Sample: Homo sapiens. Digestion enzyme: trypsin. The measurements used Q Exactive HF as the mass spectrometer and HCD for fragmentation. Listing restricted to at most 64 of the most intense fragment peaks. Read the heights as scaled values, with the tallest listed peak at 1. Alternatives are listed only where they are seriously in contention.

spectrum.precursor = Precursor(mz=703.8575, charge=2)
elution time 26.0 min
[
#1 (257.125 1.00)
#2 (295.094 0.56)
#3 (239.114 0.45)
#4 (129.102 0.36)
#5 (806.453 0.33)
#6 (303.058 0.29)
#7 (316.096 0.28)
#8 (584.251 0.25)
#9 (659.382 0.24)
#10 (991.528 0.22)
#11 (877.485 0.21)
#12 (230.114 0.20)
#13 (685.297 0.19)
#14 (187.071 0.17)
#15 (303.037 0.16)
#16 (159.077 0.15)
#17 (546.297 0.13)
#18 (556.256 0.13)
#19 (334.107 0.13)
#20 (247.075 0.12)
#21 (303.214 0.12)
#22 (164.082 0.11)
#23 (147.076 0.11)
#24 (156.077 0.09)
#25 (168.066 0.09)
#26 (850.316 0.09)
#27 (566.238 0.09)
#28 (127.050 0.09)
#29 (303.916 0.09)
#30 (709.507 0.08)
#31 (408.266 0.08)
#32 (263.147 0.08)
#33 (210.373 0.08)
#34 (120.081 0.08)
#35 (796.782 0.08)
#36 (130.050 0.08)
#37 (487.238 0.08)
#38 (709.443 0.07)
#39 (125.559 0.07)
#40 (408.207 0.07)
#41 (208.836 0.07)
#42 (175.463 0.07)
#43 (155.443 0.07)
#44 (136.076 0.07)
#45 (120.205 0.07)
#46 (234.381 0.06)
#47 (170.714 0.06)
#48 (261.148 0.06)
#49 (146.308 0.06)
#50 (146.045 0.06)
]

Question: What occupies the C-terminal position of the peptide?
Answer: Lysine, symbol K.

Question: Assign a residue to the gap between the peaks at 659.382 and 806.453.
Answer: Observed difference: 147.071. Matching residue: phenylalanine (F). Residue mass: 147.068.

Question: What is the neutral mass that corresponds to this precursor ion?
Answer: Result 1405.700 Da; calc: (m/z − 1.00728) × 2.

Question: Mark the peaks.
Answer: 120.081 -> Imm-F; 129.102 -> y1-H2O; 159.077 -> a2; 187.071 -> b2; 303.214 -> y2; 546.297 -> y4; 659.382 -> y5; 806.453 -> y6; 877.485 -> y7; 991.528 -> y8

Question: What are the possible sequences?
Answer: GETQNAFLNERK (99%)

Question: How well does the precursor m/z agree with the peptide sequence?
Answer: Calculation gives m/z 703.8548, hence an error of +3.9 ppm.

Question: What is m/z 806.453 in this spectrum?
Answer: The peak at m/z 806.453 comes from y6, that is, the last 6 residues (FLNERK), charge 1+.

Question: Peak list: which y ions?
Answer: y2, y4, y5, y6, y7 and y8.

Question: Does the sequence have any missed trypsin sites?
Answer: 1, after R11.